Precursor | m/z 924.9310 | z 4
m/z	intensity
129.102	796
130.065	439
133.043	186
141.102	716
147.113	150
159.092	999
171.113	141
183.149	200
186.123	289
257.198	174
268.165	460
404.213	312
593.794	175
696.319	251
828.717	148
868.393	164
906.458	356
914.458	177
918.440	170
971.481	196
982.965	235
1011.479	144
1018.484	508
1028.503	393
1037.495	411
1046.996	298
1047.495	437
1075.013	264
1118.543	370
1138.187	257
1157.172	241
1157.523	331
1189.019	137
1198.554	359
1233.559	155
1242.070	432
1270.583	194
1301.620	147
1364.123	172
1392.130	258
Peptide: (+57.02)-KVPTSNTEGGWSC(+57.02)SLAEYIRHNDMPIYEAADK, 65% or K(+57.02)VPTSNTEGGWSC(+57.02)SLAEYIRHNDMPIYEAADK, 15%
Peak annotations for the leading candidate: 159.092 (immonium W), 129.102 (y1-H2O+), 1018.484 (y17++), 268.165 (b2-NH3+), 1242.070 (y21++), 1037.495 (y9+), 1028.503 (b10+), 1118.543 (y19++), 1198.554 (y20++), 906.458 (y8+), 404.213 (y4+), 186.123 (b1+), 1075.013 (y18++), 1392.130 (y24++), 1138.187 (y30+++), 696.319 (y6+), 982.965 (y16++), 971.481 (b9+), 133.043 (immonium C(cam)), 914.458 (b8+), 257.198 (a2+), 918.440 (y15++), 1233.559 (y21-NH3++), 147.113 (y1+), 1301.620 (b12+), 1011.479 (b10-NH3+)

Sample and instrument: The peptides come from proteins digested with trypsin. Tandem mass spectra were obtained on Orbitrap Exploris 480 by means of HCD fragmentation.